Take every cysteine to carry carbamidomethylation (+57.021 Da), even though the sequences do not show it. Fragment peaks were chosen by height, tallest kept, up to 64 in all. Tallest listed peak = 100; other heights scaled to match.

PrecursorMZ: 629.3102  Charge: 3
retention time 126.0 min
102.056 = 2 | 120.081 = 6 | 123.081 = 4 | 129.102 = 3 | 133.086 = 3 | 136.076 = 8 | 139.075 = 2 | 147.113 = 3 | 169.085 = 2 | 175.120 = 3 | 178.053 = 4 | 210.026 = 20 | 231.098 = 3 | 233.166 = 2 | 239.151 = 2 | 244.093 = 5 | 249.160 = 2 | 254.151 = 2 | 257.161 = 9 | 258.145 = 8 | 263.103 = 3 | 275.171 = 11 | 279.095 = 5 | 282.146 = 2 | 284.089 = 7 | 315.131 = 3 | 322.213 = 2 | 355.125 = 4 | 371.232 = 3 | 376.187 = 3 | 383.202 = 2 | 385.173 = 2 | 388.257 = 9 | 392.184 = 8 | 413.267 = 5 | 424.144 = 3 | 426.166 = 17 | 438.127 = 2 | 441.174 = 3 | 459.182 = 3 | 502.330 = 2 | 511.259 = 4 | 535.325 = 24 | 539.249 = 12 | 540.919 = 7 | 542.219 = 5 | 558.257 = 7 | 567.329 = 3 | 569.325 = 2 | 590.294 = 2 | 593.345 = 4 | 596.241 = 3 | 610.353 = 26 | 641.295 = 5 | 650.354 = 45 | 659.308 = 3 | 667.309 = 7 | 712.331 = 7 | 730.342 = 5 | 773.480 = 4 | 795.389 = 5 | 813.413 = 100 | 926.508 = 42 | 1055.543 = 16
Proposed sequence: GSDQAVTATELYDFIQK - very strong
Mods: none
Mass error: -0.9 ppm
Bonds covered: 12 of 16
Protein match: Mitochondrial proton/calcium exchanger protein (CHLRE_15g639150v5, A0A2K3CWS2)
Protein positions: 322-338
Residues the ladder does not order: G1-A5
Labelled peaks:
imm. E	102.056
imm. F	120.081
y1-H2O	129.102
imm. Y	136.076
y1	147.113
internal-TE	231.098
internal-DQ	244.093
y2-H2O	257.161
y2-NH3	258.145
internal-DF	263.103
y2	275.171
internal-DQA	315.131
y3-NH3	371.232
internal-DFI	376.187
y3	388.257
internal-LYD	392.184
internal-YDF	426.166
b5-H2O	441.174
b5	459.182
y4	535.325
internal-LYDF	539.249
b6	558.257
b7-H2O	641.295
y5	650.354
b7	659.308
b8-H2O	712.331
b8	730.342
y6-H2O	795.389
y6	813.413
y7	926.508
y8	1055.543

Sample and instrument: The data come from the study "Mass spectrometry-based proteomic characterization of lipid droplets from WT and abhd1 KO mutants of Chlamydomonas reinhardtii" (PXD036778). Sample: Chlamydomonas reinhardtii. Lipid droplets isolated by sucrose gradient flotation from French-press lysed N-starved cells, detergent and salt washed, trypsin digested, nanoLC-MS/MS on Q Exactive HF, label-free. Sample conditions: material: isolated lipid droplets; treatment: nitrogen starvation; genotype: abhd1-1 knockout. enzyme=trypsin. These spectra were measured on Q Exactive HF.